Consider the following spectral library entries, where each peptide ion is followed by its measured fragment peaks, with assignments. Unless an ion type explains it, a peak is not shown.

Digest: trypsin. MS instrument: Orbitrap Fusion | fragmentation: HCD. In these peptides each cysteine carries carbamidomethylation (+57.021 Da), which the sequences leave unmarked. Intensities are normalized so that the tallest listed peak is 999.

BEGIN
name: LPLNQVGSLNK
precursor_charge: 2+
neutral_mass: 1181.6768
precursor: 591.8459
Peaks
mz: 129.102, int: 914 y1-H2O+
mz: 130.086, int: 329 y1-NH3+
mz: 147.113, int: 501 y1+
mz: 183.149, int: 490 a2+
mz: 211.144, int: 391 b2+
mz: 261.156, int: 232 y2+
mz: 444.246, int: 120 y4-NH3+
mz: 518.294, int: 311 y5+
mz: 526.791, int: 126 y10-NH3++
mz: 535.304, int: 999 y10++
mz: 617.363, int: 183 y6+
mz: 745.421, int: 128 y7+
mz: 859.463, int: 527 y8+
mz: 972.546, int: 398 y9+
mz: 1069.599, int: 137 y10+
END
Certainty: 0.99